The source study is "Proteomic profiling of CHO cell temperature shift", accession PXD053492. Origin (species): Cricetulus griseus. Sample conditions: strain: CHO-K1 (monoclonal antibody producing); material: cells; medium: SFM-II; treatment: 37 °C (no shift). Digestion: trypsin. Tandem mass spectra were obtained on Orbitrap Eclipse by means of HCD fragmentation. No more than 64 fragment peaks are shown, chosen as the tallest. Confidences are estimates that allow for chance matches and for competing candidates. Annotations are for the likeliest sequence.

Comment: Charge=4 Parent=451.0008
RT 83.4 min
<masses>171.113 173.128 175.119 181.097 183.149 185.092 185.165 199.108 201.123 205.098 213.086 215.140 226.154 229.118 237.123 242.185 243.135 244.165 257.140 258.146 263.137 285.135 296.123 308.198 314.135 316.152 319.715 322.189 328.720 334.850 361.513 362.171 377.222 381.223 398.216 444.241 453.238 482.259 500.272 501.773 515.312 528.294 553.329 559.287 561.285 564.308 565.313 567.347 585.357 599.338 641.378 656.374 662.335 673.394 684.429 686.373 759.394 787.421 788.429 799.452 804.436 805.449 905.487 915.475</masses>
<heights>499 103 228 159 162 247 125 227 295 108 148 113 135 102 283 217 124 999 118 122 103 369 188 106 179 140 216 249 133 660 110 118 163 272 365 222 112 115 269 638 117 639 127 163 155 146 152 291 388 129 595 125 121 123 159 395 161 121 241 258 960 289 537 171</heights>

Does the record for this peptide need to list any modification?
No modifications to list.

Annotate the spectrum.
{"244.17": "y2+ +PK", "381.22": "y3+ +H", "528.29": "y4+ +F", "641.38": "y5+ +I", "804.44": "y6+ +Y", "905.49": "y7+ +T", "501.77": "y8++ +P", "334.85": "y8+++", "559.29": "y9++ +D", "242.19": "b2+ +IK", "585.36": "b5+ +LET", "684.43": "b6+ +V", "799.45": "b7+ +D", "226.15": "y2-H2O+", "787.42": "y6-NH3+", "444.24": "y7-H2O++", "567.35": "b5-H2O+", "171.11": "int PT-CO", "173.13": "int TV-CO", "181.10": "int PT-H2O", "185.09": "int DP-CO", "199.11": "int PT", "201.12": "int TV", "213.09": "int DP", "215.14": "int LE-CO", "243.14": "int LE", "257.14": "int FH-CO", "285.14": "int FH", "296.12": "int DPT-H2O", "314.14": "int DPT", "316.15": "int TVD", "362.17": "int PTY", "398.22": "int IFH"}

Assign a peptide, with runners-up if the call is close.
IKLETVDPTYIFHPK
Estimated confidence: 0.99